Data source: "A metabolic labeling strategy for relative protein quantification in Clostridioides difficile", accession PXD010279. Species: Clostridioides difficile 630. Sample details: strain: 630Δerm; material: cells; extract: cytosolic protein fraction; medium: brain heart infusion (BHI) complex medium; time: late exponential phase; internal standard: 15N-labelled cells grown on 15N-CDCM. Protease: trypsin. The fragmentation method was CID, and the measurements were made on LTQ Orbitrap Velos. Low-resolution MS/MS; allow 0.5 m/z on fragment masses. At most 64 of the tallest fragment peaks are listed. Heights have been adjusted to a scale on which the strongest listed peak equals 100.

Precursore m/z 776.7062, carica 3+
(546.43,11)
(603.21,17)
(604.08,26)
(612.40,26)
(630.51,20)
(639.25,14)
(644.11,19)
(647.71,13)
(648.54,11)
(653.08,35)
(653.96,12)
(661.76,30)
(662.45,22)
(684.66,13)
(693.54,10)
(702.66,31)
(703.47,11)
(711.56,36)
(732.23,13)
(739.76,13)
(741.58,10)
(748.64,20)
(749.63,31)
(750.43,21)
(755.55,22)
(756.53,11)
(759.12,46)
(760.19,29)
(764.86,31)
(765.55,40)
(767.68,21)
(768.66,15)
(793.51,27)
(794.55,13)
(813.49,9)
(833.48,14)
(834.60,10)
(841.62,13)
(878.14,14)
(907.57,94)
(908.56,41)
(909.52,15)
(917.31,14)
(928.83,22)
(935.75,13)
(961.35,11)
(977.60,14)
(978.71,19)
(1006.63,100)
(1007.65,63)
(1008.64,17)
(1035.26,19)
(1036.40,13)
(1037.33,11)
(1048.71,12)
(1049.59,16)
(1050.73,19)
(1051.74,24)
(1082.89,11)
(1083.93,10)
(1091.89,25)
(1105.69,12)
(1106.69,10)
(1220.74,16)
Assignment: QKSETSGDQM[Oxidation]DVVNYQELLK 0.99
PTMs: oxidation on M10 | Chemical formula: C97H158N26O38S | Bonds covered: 11 of 19 | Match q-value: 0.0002 | Protein: Tellurite associated resistance protein (CD630_16390, Q186J3) | Location: 206-225 | Protein's organism: Clostridioides difficile | Order not fixed by the main ion series: Q1-T5, S6-D8, Q16-E17, L19-K20
Explained peaks: y5 at 630.51 | y6 at 793.51 | y7 at 907.57 | y8 at 1006.63 | y9 at 1105.69 | y10 at 1220.74 | y11²⁺ at 684.66 | y12²⁺ at 748.64 | y15²⁺ at 878.14 | b8 at 833.48 | b12²⁺ at 661.76 | b13²⁺ at 711.56 | b17²⁺ at 978.71 | b18²⁺ at 1035.26 | b12-H2O²⁺ at 653.08 | b11²⁺ or y5-H2O at 612.40 | y6 isotope at 794.55 | y7 isotope at 908.56 | y8 isotope at 1007.65 | y9 isotope at 1106.69